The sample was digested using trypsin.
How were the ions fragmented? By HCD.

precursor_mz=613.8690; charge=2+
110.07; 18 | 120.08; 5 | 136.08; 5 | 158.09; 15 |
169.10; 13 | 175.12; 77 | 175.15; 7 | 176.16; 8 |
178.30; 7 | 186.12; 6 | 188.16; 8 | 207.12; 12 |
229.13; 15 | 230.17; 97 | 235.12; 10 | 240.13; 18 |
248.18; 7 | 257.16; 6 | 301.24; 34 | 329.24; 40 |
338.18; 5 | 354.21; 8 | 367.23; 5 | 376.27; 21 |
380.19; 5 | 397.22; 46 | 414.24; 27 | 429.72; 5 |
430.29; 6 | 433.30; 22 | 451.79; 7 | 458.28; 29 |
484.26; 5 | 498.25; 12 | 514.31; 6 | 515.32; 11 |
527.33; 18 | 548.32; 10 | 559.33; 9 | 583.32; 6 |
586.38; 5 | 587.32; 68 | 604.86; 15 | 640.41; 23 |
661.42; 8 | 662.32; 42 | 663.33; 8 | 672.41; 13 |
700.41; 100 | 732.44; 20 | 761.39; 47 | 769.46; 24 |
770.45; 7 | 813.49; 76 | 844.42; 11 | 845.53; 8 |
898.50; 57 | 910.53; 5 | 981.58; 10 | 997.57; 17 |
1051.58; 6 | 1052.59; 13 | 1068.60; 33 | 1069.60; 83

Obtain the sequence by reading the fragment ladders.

From precursor m/z 613.8690 and charge 2+, the neutral mass comes to 1225.723 Da.

In the y series, reading runs from the C-terminus and begins at water plus a proton (19.018):
y1 175.12: +156.10 = R
y? 414.24: +239.12 = a gap of unknown composition
y? 527.33: +113.09 = L/I
y? 640.41: +113.08 = L/I
y? 769.46: +129.05 = E
y? 898.50: +129.04 = E
MH+ exceeds the last y ion by 328.23, corresponding to V with the terminal +229.16

For the b series, read from the N-terminus and start from a proton (1.007):
b1 329.24: +328.23 = V with the terminal +229.16
b2 458.28: +129.04 = E
b3 587.32: +129.04 = E
b4 700.41: +113.09 = L/I
b5 813.49: +113.08 = L/I
b7 981.58: +168.09 = a gap that may be A + P (this step gives no order)
Last b ion to MH+ minus water: 227.14 = a gap that may be A + R, or L/I + N, or Q + V (this step gives no order)

Joining the ladders at b 981.58 and y 175.12: 71.04 = A

The steps fix (+229.16)-VEELL[168.09]AR, where a mass stands for residues that they leave open. L is written for L/I.

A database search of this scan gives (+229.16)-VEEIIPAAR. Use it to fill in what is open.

168.09 = PA (calculated 168.090)
Its calculated mass is 1225.723 Da, and the precursor gives 1225.723.

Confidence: 0.99
Identified fragments: b4 at 700.41; tag ion at 230.17; y1 at 175.12; b5 at 813.49; b3 at 587.32; y8 at 898.50; y4-NH3 at 397.22; b1 at 329.24; a1 at 301.24; b2 at 458.28; y4 at 414.24; y7 at 769.46; y6 at 640.41; y5 at 527.33; internal PAA at 240.13; y2-NH3 at 229.13; prec-H2O 2+ at 604.86; y1-NH3 at 158.09; internal PA at 169.10; a4 at 672.41; b7 at 981.58; a3 at 559.33; a2 at 430.29